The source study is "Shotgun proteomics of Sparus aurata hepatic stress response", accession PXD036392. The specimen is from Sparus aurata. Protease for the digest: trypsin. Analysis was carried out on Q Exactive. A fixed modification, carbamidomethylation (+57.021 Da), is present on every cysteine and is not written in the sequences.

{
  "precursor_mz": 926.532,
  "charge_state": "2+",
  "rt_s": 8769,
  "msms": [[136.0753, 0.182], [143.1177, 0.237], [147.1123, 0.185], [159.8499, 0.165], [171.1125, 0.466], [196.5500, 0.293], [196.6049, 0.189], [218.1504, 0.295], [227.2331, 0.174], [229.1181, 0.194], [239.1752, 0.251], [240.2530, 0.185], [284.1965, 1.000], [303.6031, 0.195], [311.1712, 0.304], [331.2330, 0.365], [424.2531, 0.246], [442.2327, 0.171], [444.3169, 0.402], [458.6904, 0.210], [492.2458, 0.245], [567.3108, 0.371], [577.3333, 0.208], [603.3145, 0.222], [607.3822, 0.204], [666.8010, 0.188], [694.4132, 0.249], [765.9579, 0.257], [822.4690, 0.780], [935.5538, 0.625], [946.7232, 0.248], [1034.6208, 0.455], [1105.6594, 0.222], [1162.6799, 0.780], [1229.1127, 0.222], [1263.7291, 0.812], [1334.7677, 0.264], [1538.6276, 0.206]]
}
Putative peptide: GLLFSATGAVLGASYLLAK, secure, 99%
Modifications: none | Formula: C87H142N20O24 | Backbone bonds with an ion: 15 of 18 | Source protein: Kynurenine 3-monooxygenase (KMO, A0A671TRG2) | Residues: 428-446 | Species: Sparus aurata | Precursor neutral mass: 1851.049 Da
Marked peaks:
| m/z | ion |
|---|---|
| 136.0753 | immonium Y |
| 143.1177 | a2 |
| 147.1123 | y1 |
| 171.1125 | b2 |
| 218.1504 | y2 |
| 284.1965 | b3 |
| 331.2330 | y3 |
| 444.3169 | y4 |
| 607.3822 | y5 |
| 694.4132 | y6 |
| 822.4690 | y8 |
| 935.5538 | y9 |
| 1034.6208 | y10 |
| 1105.6594 | y11 |
| 1162.6799 | y12 |
| 1263.7291 | y13 |
| 1334.7677 | y14 |